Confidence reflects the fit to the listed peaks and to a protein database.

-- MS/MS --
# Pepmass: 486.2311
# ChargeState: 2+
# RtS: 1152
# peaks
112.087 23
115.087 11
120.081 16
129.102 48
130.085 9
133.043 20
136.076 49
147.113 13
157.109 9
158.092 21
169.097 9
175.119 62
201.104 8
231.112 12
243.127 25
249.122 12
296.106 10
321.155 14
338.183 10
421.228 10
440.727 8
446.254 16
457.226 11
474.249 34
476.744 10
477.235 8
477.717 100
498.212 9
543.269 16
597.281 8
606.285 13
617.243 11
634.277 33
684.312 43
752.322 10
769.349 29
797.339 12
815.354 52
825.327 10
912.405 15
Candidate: RMSVC(+57.02)YR
Estimated confidence: very high, 99%
Other candidates: n/a
Elemental formula: C39H66N14O11S2; Calculated monoisotopic mass: 970.4477 Da; Precursor error: -0.0 ppm; Bond coverage: 6 of 6
Fragment matches: imm(R-NH3) at 112.087; imm(C(cam)) at 133.043; imm(Y) at 136.076; y1-H2O at 157.109; y1-NH3 at 158.092; y1 at 175.119; y2-NH3 at 321.155; y2 at 338.183; a4 at 446.254; b4-NH3 at 457.226; b4 at 474.249; p-NH3^2 at 477.717; y3 at 498.212; y4 at 597.281; a5 at 606.285; b5 at 634.277; y5 at 684.312; a6 at 769.349; b6 at 797.339; y6 at 815.354

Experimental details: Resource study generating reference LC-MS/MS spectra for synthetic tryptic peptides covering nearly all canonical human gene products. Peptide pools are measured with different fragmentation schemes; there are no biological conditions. Experimental condition: run type: standard. Fragmented by HCD. Material: synthetic peptides.